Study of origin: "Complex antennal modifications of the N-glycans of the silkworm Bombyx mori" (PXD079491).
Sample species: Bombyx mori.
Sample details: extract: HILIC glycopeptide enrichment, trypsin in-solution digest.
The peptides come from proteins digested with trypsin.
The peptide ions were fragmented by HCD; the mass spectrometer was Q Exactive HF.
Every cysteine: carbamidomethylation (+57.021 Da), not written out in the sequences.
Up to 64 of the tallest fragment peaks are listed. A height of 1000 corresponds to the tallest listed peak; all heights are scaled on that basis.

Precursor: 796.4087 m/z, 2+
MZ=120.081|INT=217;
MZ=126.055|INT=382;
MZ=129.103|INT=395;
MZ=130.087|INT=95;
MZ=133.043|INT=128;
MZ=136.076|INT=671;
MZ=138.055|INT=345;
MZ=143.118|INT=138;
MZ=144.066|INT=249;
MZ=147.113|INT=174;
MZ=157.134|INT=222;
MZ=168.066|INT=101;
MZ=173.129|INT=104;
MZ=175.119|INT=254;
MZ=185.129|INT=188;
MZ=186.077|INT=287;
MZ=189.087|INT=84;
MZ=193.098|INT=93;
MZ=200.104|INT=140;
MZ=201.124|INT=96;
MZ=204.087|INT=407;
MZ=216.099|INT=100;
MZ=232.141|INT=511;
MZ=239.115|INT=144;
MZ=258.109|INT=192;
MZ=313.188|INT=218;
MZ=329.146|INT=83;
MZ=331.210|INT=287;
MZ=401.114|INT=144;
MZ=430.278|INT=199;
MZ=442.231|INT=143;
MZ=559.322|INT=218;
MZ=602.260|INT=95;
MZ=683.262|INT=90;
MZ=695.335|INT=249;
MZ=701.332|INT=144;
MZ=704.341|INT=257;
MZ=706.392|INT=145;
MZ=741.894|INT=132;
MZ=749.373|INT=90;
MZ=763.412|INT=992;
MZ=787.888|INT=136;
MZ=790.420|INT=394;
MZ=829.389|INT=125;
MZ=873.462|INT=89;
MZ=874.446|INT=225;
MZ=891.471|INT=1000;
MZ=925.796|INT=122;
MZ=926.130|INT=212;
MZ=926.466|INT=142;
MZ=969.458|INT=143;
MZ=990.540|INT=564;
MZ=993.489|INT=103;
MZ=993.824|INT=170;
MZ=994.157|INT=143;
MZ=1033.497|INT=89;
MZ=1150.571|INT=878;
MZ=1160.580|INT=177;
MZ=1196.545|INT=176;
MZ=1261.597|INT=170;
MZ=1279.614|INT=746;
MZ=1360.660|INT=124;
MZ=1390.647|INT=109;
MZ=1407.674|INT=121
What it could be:
- LAQECVQGFEVVGR, confident
Monoisotopic mass: 1590.7824 Da
Mass error: +12.8 ppm
Matched intensity: 60%
Backbone bonds with an ion: 12 of 13
Source protein: Fatty acid synthase (O01678)
Location: 1485-1498
Protein's organism: Bombyx mori
Measured neutral mass: 1590.803 Da
Peak assignments:
175.119	y(1)
232.141	y(2)
331.210	y(3)
430.278	y(4)
559.322	y(5)
706.392	y(6)
763.412	y(7)
891.471	y(8)
990.540	y(9)
1150.571	y(10)
1279.614	y(11)
1407.674	y(12)
704.341	y(12)++
185.129	b(2)
313.188	b(3)
442.231	b(4)
602.260	b(5)
701.332	b(6)
829.389	b(7)
1261.597	b(11)
1360.660	b(12)
873.462	y(8)-H2O
874.446	y(8)-NH3
1390.647	y(12)-NH3
695.335	y(12)-H2O++
157.134	a(2)
787.888	precursor-NH3++
200.104	int(AQ)
258.109	int(QE)
329.146	int(AQE)
120.081	F immonium
133.043	C(cam) immonium